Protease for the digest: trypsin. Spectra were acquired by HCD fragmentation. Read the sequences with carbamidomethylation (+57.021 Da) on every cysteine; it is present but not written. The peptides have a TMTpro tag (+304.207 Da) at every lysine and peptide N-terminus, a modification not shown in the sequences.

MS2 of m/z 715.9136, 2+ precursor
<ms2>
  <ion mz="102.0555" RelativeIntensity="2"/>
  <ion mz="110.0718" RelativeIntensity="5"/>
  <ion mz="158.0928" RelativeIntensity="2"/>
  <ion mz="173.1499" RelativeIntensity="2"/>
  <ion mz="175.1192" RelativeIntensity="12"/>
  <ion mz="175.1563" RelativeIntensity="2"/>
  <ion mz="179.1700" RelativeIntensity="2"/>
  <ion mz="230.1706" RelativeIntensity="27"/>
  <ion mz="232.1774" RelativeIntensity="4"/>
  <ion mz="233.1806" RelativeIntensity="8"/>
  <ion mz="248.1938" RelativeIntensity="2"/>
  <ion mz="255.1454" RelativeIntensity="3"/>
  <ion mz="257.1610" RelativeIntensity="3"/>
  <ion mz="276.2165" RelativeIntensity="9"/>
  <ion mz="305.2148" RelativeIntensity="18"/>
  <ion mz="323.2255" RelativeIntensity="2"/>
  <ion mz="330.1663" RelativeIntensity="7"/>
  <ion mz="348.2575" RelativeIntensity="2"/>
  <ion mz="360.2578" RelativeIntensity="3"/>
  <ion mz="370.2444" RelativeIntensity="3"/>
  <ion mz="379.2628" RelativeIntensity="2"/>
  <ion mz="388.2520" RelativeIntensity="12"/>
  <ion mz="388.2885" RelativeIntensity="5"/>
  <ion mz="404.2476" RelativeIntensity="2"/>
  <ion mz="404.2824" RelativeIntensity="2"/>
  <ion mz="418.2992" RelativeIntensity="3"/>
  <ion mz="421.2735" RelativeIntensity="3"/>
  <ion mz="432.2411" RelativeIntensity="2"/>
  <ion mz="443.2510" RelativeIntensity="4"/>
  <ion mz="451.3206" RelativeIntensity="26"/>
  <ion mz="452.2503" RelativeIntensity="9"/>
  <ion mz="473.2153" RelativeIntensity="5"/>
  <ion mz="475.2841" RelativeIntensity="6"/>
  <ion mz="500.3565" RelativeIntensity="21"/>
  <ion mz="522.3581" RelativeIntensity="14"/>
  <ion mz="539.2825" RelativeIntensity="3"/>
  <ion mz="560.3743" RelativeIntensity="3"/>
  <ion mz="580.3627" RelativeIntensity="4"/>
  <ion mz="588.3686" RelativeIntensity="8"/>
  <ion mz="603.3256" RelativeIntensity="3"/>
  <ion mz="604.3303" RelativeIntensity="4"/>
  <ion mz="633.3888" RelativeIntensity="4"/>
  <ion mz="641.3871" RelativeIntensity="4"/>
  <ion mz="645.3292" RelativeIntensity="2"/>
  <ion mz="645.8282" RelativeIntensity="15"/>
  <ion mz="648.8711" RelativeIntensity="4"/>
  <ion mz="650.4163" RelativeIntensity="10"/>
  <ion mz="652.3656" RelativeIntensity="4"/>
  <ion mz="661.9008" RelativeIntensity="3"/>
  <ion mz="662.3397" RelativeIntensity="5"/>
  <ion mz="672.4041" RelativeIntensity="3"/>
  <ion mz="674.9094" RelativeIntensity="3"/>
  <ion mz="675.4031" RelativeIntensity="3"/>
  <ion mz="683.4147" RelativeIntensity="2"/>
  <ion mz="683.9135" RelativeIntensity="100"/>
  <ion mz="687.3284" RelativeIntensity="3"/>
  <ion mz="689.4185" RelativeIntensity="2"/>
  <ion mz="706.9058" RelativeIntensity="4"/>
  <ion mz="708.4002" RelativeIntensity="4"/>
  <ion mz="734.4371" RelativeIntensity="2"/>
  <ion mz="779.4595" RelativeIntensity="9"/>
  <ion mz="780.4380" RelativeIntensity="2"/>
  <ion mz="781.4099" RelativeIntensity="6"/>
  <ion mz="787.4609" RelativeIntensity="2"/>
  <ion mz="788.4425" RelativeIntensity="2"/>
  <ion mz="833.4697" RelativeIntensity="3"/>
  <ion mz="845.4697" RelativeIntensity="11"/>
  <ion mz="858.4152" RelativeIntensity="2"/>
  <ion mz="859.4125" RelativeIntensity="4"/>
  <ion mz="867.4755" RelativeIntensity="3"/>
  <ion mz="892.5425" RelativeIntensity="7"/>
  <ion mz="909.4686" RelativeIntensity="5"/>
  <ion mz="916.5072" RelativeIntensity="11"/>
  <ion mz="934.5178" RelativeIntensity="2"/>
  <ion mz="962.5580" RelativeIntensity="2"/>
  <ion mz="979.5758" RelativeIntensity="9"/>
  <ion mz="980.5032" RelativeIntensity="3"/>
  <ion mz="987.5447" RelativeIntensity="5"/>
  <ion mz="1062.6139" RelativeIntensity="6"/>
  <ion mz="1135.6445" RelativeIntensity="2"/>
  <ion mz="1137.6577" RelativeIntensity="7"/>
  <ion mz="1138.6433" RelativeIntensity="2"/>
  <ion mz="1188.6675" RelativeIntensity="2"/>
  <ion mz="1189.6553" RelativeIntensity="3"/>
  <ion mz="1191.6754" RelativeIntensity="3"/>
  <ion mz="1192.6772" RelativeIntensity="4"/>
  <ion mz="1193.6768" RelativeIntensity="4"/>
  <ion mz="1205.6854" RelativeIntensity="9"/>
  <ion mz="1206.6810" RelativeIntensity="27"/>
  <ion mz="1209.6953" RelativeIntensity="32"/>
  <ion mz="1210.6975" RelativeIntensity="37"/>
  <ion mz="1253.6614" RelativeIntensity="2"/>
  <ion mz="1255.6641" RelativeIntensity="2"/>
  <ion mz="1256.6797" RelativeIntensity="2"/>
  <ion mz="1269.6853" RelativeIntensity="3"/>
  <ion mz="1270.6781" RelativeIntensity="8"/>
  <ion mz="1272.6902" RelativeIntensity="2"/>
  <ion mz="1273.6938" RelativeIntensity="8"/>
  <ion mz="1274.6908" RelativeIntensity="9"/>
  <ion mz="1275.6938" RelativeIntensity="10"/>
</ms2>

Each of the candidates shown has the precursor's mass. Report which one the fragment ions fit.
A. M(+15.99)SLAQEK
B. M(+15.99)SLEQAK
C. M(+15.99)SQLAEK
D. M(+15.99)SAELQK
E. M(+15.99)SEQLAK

B (M(+15.99)SLEQAK).

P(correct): 0.99
What each peak is:
451.32  y1
522.36  y2
650.42  y3
779.46  y4
892.54  y5
979.58  y6
452.25  b1
539.28  b2
652.37  b3
781.41  b4
909.47  b5
980.50  b6
633.39  y3-NH3
962.56  y6-NH3
475.28  b2-CH4SO
588.37  b3-CH4SO
845.47  b5-CH4SO
916.51  b6-CH4SO
683.91  precursor-CH4SO++
706.91  precursor-H2O++
102.06  imm(E)
305.21  cleaved tag